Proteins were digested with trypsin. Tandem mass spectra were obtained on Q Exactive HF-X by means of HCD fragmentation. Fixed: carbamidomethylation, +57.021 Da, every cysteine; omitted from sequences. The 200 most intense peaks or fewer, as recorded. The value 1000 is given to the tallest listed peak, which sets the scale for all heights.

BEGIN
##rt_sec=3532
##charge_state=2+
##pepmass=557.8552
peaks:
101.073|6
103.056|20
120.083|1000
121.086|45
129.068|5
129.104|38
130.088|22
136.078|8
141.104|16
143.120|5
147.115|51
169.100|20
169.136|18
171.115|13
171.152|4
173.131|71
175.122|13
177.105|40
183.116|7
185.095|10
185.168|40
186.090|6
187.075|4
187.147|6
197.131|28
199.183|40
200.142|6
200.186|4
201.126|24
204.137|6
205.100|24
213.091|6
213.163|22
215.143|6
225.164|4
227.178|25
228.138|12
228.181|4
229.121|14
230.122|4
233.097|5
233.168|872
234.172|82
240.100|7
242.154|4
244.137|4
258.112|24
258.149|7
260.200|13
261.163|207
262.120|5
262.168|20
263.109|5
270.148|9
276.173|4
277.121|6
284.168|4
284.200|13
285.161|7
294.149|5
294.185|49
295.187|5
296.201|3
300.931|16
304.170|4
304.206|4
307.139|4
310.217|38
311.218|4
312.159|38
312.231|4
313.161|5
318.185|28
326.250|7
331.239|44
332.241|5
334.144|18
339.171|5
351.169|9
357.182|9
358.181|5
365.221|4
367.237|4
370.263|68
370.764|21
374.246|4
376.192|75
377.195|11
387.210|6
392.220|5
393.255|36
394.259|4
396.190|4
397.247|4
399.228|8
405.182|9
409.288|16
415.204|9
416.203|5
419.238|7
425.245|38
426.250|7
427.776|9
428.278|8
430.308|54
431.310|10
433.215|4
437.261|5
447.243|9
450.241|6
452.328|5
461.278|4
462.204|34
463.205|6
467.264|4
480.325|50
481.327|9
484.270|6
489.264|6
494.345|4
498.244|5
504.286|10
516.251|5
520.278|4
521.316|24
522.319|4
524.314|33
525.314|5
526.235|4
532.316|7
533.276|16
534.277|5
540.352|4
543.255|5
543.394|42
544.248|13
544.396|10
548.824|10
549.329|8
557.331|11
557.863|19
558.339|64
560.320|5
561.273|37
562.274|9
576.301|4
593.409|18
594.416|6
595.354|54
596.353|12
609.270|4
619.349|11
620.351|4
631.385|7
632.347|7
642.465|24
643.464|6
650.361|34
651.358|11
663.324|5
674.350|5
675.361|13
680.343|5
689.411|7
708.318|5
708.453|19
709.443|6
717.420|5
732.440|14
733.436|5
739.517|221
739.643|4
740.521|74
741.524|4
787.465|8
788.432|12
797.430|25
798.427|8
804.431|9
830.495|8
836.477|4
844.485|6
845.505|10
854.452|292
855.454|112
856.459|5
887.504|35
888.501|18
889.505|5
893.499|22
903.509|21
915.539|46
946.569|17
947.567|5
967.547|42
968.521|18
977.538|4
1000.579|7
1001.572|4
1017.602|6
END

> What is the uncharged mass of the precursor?
1113.696 Da, i.e. (m/z − 1.00728) × 2.

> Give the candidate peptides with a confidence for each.
FLDPVIVALK (very strong, 99%)

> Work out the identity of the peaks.
F immonium (120.08), F immonium 13C (121.09), y1-H2O (129.10), y1-NH3 (130.09), internal VA-CO (143.12), y1 (147.12), internal PV-CO (169.14), internal VA (171.12), internal DP-CO (185.10), internal VI-CO (185.17), internal PV (197.13), internal LD-CO (201.13), internal DP (213.09), internal VI (213.16), internal LD (229.12), internal LD 13C (230.12), a2 (233.17), a2 13C (234.17), y2 (260.20), b2 (261.16), b2 13C (262.17), internal IVA (284.20), internal PVI (310.22), internal PVI 13C (311.22), internal DPV (312.16), internal VIV (312.23), internal DPV 13C (313.16), y3 (331.24), y3 13C (332.24), y7²⁺ (370.26), y7²⁺ 13C (370.76), b3 (376.19), b3 13C (377.20), internal PVIV (409.29), internal LDPV (425.25), internal LDPV 13C (426.25), y8²⁺ (427.78), y8²⁺ 13C (428.28), y4 (430.31), y4 13C (431.31), internal PVIVA (480.33), internal PVIVA 13C (481.33), y5 (543.39), y5 13C (544.40), internal PVIVAL (593.41), internal PVIVAL 13C (594.42), y6 (642.47), y6 13C (643.46), y7 (739.52), y7 13C (740.52), y7 13C2 (741.52)
Looks chimeric with: FLGFEQVFK (2+, m/z 557.81): y2 (294.19), b3 (318.19), y3 (393.26), y4 (521.32), y5 (650.36), y6 (797.43), y7 (854.45)